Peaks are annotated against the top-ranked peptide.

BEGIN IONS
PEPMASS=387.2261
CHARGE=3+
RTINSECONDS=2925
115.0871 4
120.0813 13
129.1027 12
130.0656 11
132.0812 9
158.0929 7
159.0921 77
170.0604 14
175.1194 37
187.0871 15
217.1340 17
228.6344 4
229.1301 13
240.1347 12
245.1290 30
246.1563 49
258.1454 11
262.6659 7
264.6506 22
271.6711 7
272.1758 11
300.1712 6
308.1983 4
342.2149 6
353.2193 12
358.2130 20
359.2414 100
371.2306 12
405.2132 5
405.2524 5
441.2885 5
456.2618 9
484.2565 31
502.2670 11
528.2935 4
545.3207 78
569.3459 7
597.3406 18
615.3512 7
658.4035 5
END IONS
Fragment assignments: y3 (359.2414), y4 (545.3207), imm(W) (159.0921), y2 (246.1563), y1 (175.1194), b4-H2O (484.2565), int(PF) (245.1290), y4-NH3++ (264.6506), int(PFL) (358.2130), b5-H2O (597.3406), int(PF-CO) (217.1340), imm(F) (120.0813), y2-NH3 (229.1301), b2-H2O (240.1347), int(LW-CO) (272.1758), b2 (258.1454), b4 (502.2670), b5 (615.3512), y1-NH3 (158.0929), int(LW) (300.1712), y3-NH3 (342.2149), y5 (658.4035), y4-NH3 (528.2935)
Suggested sequence: EKPFLWLAR [0.99]
Elemental formula: C57H86N14O12; Calculated monoisotopic mass: 1158.6550 Da; Precursor error: +1.3 ppm; Matched intensity: 80%; Backbone bonds with an ion: 6 of 8; Source protein: GTP-binding nuclear protein Ran (RAN, P62826); Measured neutral mass: 1158.656 Da

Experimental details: Sample source (organism): Homo sapiens. MS2 fragmentation method: HCD.